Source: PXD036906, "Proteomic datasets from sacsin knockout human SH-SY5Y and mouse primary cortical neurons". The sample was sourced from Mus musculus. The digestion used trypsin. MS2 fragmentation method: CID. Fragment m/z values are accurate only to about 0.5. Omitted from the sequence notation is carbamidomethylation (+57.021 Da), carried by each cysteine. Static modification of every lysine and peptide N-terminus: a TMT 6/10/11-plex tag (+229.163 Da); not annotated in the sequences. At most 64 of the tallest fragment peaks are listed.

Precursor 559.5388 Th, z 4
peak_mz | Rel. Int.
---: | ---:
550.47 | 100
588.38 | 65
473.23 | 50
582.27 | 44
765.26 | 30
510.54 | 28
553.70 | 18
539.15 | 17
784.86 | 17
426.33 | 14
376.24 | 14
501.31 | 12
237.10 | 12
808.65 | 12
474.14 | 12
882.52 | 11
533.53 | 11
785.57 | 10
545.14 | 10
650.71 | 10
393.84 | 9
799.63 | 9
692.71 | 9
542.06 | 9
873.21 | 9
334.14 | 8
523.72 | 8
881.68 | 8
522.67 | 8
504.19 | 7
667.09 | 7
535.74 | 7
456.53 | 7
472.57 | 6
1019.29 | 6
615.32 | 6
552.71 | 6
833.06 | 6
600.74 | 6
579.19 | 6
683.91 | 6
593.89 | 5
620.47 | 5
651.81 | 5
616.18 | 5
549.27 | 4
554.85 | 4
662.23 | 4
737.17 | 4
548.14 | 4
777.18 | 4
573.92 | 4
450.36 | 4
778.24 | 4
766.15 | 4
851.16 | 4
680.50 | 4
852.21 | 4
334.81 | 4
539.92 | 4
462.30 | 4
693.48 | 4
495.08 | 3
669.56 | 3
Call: NCYPSPLNYYNFPK (90%)
Precursor mass error: +1.1 ppm
Share of listed intensity explained: 22%
Bond coverage: 6 of 13
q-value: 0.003
Protein: Methionine aminopeptidase 1 (Metap1, Q8BP48)
Protein's organism: Mus musculus
Measured neutral mass: 2234.126 Da
Order taken from the database: N1-C2, P4-S5, P6-N11
Matched peaks:
y2^2	237.10
y1	376.24
b5^2	426.33
y2	473.23
y2 iso1	474.14
b2	504.19
y3	620.47
y9^2	692.71
y11^2	784.86
b11-18^2	799.63
b11^2	808.65